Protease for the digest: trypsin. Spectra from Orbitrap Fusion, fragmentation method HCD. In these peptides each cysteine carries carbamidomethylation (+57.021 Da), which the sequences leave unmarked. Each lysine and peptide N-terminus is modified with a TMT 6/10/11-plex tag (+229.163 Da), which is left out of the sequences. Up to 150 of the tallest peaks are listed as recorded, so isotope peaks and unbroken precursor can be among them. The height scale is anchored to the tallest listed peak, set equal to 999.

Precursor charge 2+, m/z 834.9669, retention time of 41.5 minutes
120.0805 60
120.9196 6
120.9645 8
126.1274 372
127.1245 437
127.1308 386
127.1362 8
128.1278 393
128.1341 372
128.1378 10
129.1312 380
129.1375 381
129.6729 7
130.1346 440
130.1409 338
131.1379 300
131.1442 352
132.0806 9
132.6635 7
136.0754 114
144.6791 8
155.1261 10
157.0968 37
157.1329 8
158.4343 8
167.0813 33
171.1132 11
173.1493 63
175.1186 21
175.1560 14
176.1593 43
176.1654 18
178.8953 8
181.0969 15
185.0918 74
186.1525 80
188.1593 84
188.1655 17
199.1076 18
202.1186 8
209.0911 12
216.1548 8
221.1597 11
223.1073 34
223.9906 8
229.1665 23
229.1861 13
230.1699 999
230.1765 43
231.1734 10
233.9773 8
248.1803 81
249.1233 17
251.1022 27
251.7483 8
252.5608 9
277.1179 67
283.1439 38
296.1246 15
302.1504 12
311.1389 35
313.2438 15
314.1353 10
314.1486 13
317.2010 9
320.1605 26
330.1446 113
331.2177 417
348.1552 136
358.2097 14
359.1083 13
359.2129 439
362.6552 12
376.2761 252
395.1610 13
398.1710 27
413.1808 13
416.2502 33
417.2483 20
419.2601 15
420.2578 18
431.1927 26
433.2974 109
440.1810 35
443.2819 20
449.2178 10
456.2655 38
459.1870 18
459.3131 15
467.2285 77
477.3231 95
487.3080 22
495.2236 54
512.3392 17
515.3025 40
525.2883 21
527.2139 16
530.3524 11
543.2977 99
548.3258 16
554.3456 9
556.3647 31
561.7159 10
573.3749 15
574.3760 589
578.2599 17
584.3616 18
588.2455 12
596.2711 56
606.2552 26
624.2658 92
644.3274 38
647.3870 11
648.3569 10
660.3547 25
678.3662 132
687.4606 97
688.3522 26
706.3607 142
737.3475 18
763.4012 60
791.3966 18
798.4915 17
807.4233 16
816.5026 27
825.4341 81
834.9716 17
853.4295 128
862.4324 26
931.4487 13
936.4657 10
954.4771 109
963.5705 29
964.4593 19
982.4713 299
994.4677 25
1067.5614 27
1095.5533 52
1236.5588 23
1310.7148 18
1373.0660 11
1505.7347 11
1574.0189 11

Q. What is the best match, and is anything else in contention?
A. EPSYFEIPTK
Certainty: 0.99
Other possibilities: none in contention

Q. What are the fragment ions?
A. 230.17 = tag ion, 574.38 = y3, 130.13 = tag reporter, 359.21 = b1, 127.12 = tag reporter, 331.22 = a1, 128.13 = tag reporter, 127.13 = tag reporter, 129.14 = tag reporter, 129.13 = tag reporter, 126.13 = tag reporter, 128.13 = tag reporter, 131.14 = tag reporter, 130.14 = tag reporter, 131.14 = tag reporter, 982.47 = b6, 376.28 = y1, 706.36 = b4, 348.16 = internal PSY, 678.37 = a4, 853.43 = b5, 136.08 = Imm-Y, 330.14 = internal PSY-18, 954.48 = a6, 543.30 = b3, 687.46 = y4, 477.32 = y2, 624.27 = internal PSYFE, 825.43 = a5, 185.09 = internal PS, 277.12 = internal FE, 120.08 = Imm-F, 495.22 = internal PSYF, 1095.55 = b7, 515.30 = a3, 456.27 = b2, 283.14 = internal YF-28, 157.10 = internal PS-28, 440.18 = internal YFE, 311.14 = internal YF, 223.11 = internal SY-28, 167.08 = internal PS-18, 556.36 = y3-18, 963.57 = y6, 398.17 = internal SYF, 251.10 = internal SY, 1067.56 = a7, 816.50 = y5, 688.35 = b4-18, 525.29 = b3-18, 964.46 = b6-18, 737.35 = internal PSYFEI, 1310.71 = y9, 199.11 = internal PT, 798.49 = y5-18, 249.12 = internal FE-28, 834.97 = prec^2, 527.21 = internal SYFE, 459.31 = y2-18, 181.10 = internal PT-18, 171.11 = internal PT-28, 128.14 = tag reporter, 231.17 = tag ion iso1, 127.14 = tag reporter

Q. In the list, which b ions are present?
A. b1, b2, b3, b4, b5, b6 and b7.

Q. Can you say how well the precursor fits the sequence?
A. The expected m/z is 834.9661, making the error +1.0 ppm.

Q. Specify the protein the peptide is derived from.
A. Centrosomal protein 170 (Cep170, A0A0G2K315), residues 236 to 245; number of other genes with the same peptide: 2.